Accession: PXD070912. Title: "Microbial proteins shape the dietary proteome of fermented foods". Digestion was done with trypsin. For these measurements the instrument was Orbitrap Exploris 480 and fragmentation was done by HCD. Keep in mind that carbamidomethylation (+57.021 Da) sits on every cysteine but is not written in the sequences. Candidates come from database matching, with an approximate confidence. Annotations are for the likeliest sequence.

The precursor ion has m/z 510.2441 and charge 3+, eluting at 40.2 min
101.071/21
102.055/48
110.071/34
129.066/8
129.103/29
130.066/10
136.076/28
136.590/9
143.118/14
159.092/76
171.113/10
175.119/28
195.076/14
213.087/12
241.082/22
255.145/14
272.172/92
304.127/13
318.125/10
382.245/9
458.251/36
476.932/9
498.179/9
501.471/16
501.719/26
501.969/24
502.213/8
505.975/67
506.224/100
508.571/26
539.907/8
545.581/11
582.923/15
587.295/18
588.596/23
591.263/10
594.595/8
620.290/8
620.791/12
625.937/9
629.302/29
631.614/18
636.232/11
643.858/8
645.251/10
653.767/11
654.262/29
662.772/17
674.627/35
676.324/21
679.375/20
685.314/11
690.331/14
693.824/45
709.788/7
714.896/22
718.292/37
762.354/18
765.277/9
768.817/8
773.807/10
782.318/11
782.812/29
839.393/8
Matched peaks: 175.12 y1, 506.22 y4, 676.32 y6, 839.39 y7, 591.26 b6, 690.33 b7, 620.29 b12^2, 110.07 immonium H, 136.08 immonium Y, 620.79 b12^2 M+1
Hits: {"HHGTTGVYGIDTDR": 0.90}
PTMs: none
Precursor mass error: +2.5 ppm
Precursor neutral mass: 1527.710 Da
Residues the ladder does not order: H1-G6, G9-I10, D11-T12